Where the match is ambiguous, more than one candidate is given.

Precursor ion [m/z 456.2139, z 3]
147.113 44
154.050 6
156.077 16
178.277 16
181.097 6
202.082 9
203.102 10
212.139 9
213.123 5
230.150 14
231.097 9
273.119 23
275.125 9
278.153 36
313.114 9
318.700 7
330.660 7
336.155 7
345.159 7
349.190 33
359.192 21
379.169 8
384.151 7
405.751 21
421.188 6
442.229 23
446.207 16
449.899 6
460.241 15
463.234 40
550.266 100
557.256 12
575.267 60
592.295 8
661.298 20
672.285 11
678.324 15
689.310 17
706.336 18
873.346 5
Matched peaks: 147.113 (y1) | 278.153 (y2) | 349.190 (y3) | 463.234 (y4) | 550.266 (y5) | 678.324 (y6) | 230.150 (b2) | 359.192 (b3) | 460.241 (b4) | 575.267 (b5) | 689.310 (b6) | 345.159 (b6 2+) | 446.207 (y4-NH3) | 661.298 (y6-NH3) | 330.660 (y6-H2O 2+) | 212.139 (b2-H2O) | 213.123 (b2-NH3) | 442.229 (b4-H2O) | 557.256 (b5-H2O) | 672.285 (b6-NH3) | 336.155 (b6-H2O 2+) | 202.082 (int(SN)) | 203.102 (int(TE-CO)) | 231.097 (int(TE)) | 273.119 (int(SNA))
Best candidate: KTETDNQSNAMK 99%
PTMs: none
Calculated monoisotopic mass: 1365.6194 Da
Mass error: +0.3 ppm
From protein: Terminal uridylyltransferase 4 (TUT4, Q5TAX3)
Protein's organism: Homo sapiens
Neutral mass: 1365.620 Da

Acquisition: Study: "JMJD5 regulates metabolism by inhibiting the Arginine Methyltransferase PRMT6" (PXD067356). Species in the dataset: Homo sapiens and Mus musculus. Conditions of this sample: genotype: JMJD5 wild type. The protease used was trypsin. Instrument: Orbitrap Fusion Lumos (fragmentation by HCD).